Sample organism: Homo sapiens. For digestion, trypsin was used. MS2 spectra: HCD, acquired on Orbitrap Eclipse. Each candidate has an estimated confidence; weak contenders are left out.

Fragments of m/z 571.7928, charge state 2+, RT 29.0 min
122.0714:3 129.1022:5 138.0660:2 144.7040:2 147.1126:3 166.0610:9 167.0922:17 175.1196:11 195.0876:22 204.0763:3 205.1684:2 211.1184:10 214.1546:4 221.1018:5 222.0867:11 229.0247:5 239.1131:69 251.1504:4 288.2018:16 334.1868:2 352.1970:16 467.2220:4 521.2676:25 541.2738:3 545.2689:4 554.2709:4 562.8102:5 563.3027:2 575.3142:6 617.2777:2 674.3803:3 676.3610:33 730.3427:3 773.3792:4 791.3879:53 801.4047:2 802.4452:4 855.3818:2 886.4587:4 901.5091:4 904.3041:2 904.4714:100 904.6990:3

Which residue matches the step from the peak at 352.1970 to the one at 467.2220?
Gap of 115.0250 observed, consistent with residue mass 115.0269 for aspartate (D).

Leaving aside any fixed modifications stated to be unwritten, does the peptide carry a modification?
Negative.

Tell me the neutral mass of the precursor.
Take the m/z, subtract 1.00728, multiply what remains by 2, and you get 1141.571 Da.

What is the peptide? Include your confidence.
THLDTSAELR
Estimated confidence: very strong

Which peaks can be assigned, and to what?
{"y1": 175.1196, "a2": 211.1184, "b2-H2O": 221.1018, "b2": 239.1131, "int. HL": 251.1504, "y2": 288.2018, "b3-H2O": 334.1868, "b3": 352.1970, "b4": 467.2220, "y9 2+": 521.2676, "y5": 575.3142, "y6": 676.3610, "y7-H2O": 773.3792, "y7": 791.3879, "b8": 855.3818, "y8-H2O": 886.4587, "y8": 904.4714}

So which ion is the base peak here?
m/z 904.4714 = y8; the last 8 residues (LDTSAELR), charge 1+.